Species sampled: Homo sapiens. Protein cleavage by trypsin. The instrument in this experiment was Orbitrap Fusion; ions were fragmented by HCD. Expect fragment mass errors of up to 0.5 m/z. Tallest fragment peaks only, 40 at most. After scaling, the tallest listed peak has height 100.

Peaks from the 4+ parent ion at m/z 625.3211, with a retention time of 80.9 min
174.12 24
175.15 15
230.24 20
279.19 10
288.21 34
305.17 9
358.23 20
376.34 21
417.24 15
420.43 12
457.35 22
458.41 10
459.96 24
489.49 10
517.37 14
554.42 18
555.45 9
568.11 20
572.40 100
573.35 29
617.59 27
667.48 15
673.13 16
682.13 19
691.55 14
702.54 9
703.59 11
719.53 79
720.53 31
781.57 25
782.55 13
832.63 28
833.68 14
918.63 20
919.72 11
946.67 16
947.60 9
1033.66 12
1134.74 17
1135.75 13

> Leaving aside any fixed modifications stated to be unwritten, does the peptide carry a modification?
Modified: yes (a TMT 6/10/11-plex tag on the N-terminus and oxidation to kynurenine on W7).

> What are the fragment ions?
288.21 y2 +LR | 417.24 y3 +E | 554.42 y4 +H | 667.48 y5 +L | 781.57 y6 +N | 918.63 y7 +H | 459.96 y7++ | 1033.66 y8 +D | 517.37 y8++ | 1134.74 y9 +T | 568.11 y9++ | 617.59 y10++ +V | 682.13 y11++ +E | 358.23 b1 +[TMT6plex]-Q | 457.35 b2 +V | 572.40 b3 +D | 719.53 b4 +F | 832.63 b5 +L | 946.67 b6 +N | 673.13 y11-H2O++ | 702.54 b4-NH3 | 555.45 y4 isotope | 573.35 b3 isotope | 720.53 b4 isotope | 782.55 y6 isotope | 833.68 b5 isotope | 919.72 y7 isotope | 947.60 b6 isotope | 1135.75 y9 isotope

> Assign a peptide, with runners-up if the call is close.
- [TMT6plex]-QVDFLNW[Trp->Kynurenin]EVTDHNLHELR: 90%

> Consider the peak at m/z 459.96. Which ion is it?
That's y7++ at m/z 459.96, in other words the last 7 residues (HNLHELR), charge 2+.

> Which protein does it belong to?
U3 small nucleolar ribonucleoprotein protein IMP3 (IMP3, Q9NV31), residues 15 to 32.

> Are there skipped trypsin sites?
Count: 0.